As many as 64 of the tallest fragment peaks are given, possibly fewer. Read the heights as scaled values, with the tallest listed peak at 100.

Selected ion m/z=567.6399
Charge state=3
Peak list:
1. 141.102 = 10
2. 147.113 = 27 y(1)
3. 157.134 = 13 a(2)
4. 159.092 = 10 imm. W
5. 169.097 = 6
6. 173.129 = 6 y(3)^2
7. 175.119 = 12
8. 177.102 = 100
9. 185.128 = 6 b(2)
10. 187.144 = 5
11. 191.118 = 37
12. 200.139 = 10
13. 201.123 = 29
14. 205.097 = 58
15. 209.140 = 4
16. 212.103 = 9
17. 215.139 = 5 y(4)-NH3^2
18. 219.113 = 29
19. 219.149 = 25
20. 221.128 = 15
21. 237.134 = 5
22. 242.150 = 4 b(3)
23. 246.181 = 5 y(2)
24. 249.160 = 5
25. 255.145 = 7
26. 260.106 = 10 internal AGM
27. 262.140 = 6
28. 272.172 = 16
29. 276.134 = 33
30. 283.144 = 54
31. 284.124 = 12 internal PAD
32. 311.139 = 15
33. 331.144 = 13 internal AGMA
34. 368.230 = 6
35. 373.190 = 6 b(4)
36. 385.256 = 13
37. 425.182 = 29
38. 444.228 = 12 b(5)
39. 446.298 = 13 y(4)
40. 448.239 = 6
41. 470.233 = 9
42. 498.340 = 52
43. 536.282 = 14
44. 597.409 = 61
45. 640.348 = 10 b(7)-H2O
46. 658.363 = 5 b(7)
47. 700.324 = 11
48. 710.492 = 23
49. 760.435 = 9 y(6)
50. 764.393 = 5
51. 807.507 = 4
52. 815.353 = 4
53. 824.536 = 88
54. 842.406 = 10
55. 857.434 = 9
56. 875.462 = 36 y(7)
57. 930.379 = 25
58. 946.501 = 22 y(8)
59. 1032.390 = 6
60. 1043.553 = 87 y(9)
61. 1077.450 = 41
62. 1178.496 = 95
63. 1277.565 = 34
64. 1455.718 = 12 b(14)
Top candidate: LAGMALTPADWQTVVK, confident, 99%
Calculated monoisotopic mass: 1699.8967 Da; Precursor error: +0.7 ppm; Explained intensity: 24%; Backbone bonds with an ion: 12 of 15; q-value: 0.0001

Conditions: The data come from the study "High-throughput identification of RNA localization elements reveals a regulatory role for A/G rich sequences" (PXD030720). Origin (species): Mus musculus. Conditions of this sample: material: RNA pull-down eluate from differentiated neuronal cell lysate; extract: desthiobiotinylated RNA affinity purification. The protease here was trypsin. Instrument of acquisition: Q Exactive HF. Peaks come from MaxQuant's processed lists, in which most multiply charged fragments are given as 1+.